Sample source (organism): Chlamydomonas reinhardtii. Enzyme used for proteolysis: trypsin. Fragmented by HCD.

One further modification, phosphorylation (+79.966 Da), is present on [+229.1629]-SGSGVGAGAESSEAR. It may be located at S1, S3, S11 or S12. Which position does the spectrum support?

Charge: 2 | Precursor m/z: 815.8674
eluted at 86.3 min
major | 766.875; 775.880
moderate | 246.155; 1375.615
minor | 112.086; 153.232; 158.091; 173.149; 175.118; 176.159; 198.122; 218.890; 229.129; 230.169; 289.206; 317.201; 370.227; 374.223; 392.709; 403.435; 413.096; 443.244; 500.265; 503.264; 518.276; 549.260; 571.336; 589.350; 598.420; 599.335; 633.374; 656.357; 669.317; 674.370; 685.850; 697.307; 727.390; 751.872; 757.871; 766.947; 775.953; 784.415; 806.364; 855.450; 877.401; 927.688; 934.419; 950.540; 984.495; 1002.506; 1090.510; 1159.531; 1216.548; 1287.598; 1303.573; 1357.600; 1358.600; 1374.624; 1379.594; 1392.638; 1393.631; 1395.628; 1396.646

The peptide is [+229.1629]-SGS[+79.9663]GVGAGAESSEAR, with the modification on S3. Looking at b1 at 317.201 and b2 at 374.223, the match is with S3, not with S1. S3 fits y5 at 549.260, y10 at 934.419 and y12 at 1090.510; the alternative, S11, fails to. Ion(s) y5 at 549.260, y10 at 934.419 and y12 at 1090.510: match for S3, no match for S12.

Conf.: high
Matched peaks:
prec-H3PO4^2 766.875
y2 246.155
y1 175.118
intact tag 230.169
b3-H3PO4 443.244
y12 1090.510
y5 549.260
y10 934.419
b1 317.201
b4-H3PO4 500.265
b9-H3PO4 855.450
b5-H3PO4 599.335
b13-H3PO4 1287.598
y1-NH3 158.091
b10-H3PO4 984.495
y14-H3PO4 1216.548
y8 806.364
b8-H3PO4 784.415
b6-H3PO4 656.357
b7-H3PO4 727.390
imm(R-NH3) 112.086
b2 374.223
b5 697.307
y2-NH3 229.129
y13-H3PO4 1159.531
y9 877.401
a5 669.317
a1 289.206